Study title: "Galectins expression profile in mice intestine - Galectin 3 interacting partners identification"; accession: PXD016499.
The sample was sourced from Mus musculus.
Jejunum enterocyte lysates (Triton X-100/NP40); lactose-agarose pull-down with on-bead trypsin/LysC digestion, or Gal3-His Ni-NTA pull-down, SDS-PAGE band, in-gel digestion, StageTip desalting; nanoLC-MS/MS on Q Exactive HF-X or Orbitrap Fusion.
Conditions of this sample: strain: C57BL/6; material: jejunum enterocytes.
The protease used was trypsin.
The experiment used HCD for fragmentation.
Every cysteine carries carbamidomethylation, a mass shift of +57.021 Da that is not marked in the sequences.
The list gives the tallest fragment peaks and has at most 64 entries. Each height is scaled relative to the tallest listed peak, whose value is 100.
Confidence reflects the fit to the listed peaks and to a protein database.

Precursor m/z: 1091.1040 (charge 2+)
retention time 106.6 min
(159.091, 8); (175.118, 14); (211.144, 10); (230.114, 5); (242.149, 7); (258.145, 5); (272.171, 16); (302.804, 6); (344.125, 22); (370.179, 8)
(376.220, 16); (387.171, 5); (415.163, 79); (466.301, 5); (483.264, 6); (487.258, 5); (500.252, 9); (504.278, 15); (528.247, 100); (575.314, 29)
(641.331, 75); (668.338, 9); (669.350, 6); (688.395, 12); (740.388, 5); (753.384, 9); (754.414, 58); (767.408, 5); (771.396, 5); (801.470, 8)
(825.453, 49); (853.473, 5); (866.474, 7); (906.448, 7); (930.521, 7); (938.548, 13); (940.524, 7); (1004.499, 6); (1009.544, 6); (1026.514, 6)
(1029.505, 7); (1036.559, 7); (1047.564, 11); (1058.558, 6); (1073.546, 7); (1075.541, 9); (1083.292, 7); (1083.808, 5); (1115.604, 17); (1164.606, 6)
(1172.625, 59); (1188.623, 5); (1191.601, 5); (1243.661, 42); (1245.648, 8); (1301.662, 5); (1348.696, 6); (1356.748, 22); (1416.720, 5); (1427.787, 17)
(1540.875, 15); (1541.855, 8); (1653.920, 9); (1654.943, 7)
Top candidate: [Delta:H(2)C(2)]-MADAIILAIAGGQELLAQTQK - highly likely, 90%
PTMs: an acetaldehyde adduct on the N-terminus; Error: +2.7 ppm; Backbone bonds with an ion: 15 of 20; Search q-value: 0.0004; Protein's organism: Mus musculus; Neutral mass: 2180.193 Da; Order taken from the database: M1-D3, G12-Q13, T19-K21
Fragment annotation:
y3+: 376.220
y4+: 504.278
y5+: 575.314
y6+: 688.395
y7+: 801.470
y8+: 930.521
y10+: 1115.604
y11+: 1172.625
y12+: 1243.661
y13+: 1356.748
y14+: 1427.787
y15+: 1540.875
b3+: 344.125
b4+: 415.163
b5+: 528.247
b6+: 641.331
b7+: 754.414
b8+: 825.453
b9+: 938.548
y2-NH3+: 258.145
y4-NH3+: 487.258
a4+: 387.171
a5+: 500.252
internal QT: 230.114
internal IAG: 242.149